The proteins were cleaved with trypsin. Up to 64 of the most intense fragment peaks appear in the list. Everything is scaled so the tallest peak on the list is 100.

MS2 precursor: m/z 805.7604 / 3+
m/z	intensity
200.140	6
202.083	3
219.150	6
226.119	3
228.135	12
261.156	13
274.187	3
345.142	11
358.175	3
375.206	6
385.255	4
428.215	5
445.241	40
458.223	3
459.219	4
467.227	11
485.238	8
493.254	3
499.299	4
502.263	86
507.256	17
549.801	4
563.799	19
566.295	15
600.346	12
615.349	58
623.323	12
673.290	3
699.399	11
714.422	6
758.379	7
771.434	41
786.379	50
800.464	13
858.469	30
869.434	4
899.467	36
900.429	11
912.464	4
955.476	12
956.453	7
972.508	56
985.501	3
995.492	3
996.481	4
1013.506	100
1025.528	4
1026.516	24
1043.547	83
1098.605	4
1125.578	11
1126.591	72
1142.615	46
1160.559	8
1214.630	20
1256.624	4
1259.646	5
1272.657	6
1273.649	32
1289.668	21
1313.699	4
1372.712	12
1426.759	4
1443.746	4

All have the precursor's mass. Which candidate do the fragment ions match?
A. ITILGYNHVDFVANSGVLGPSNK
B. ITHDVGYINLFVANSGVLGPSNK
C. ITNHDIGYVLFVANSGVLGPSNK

It is B, ITHDVGYINLFVANSGVLGPSNK. b and y ions matched in the spectrum: 16 for A, 22 for B and 18 for C.

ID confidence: 99%
Identified fragments:
1013.506,b9
502.263,y5
1043.547,y11
1126.591,b10
615.349,y6
972.508,y10
786.379,b7
1142.615,y12
771.434,y8
445.241,y4
899.467,b8
1273.649,b11
858.469,y9
1026.516,y11-NH3
563.799,b10²⁺
507.256,b9²⁺
566.295,b5
261.156,y2
1372.712,b12
955.476,y10-NH3
623.323,b6
228.135,internal IN
1125.578,y12-NH3
467.227,b4
485.238,y5-NH3
758.379,a7
200.140,internal IN-CO
714.422,y7
375.206,internal NLF
1272.657,y13-NH3
428.215,y4-NH3
996.481,b9-NH3
1256.624,b11-NH3
1025.528,y11-H2O
1443.746,b13
358.175,internal NSGV
995.492,b9-H2O
202.083,internal NS